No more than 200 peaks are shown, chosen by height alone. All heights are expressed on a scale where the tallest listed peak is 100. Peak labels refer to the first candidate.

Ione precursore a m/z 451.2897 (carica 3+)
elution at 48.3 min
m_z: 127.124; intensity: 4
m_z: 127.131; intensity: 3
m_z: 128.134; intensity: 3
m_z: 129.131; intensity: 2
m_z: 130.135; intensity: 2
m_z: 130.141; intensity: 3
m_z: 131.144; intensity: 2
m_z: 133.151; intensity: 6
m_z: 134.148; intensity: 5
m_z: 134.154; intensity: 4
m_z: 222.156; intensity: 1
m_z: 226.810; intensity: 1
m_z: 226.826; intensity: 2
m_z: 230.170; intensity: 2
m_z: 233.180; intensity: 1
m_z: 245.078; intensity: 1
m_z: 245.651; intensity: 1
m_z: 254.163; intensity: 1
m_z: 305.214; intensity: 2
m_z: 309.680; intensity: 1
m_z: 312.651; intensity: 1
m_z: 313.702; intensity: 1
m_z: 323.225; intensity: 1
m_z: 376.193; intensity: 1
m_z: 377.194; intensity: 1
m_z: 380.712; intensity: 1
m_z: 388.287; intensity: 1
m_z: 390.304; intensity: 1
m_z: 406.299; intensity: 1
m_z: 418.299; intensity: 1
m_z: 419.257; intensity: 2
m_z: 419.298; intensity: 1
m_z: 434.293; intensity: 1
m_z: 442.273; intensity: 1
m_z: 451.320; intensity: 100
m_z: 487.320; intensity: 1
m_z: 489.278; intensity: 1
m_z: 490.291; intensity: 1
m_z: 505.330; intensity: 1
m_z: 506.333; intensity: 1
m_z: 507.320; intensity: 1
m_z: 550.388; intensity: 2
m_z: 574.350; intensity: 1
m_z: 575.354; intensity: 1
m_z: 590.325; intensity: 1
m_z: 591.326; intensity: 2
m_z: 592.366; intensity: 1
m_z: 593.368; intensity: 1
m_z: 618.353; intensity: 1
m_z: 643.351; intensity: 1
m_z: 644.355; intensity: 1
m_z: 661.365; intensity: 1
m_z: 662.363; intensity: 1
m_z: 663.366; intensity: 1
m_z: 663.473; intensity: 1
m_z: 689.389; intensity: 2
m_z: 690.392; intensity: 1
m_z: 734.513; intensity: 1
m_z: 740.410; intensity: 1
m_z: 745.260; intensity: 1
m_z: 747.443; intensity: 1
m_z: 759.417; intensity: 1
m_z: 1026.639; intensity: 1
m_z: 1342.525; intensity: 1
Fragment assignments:
- 133.15: reporter
- 134.15: reporter
- 134.15: reporter
- 127.12: reporter
- 130.14: reporter
- 127.13: reporter
- 128.13: reporter
- 129.13: reporter
- 131.14: reporter
- 130.14: reporter
- 689.39: b_4
- 305.21: whole tag
- 550.39: y_2
- 419.26: b_1
- 434.29: y_1-NH3
- 618.35: b_3
- 490.29: b_2
- 663.47: y_3
- 690.39: b_4 isotope
- 734.51: y_4
Shortlist: {"(tmtpro)-NAQAIVK(tmtpro)": 0.99}
Chemical formula: C48[13C]14H108N12[15N]4O16; Error: -0.6 ppm; Neutral mass: 1350.847 Da; Order taken from the database: V6-K7
Looks chimeric with: (tmtpro)-LSSPATLNSR/3 at m/z 450.60, with y_3 376.19, y_4 489.28, b_2 505.33, y_5 590.33, b_3 592.37, y_6 661.37

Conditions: The enzyme used for digestion was trypsin. Instrument | Orbitrap Fusion Lumos.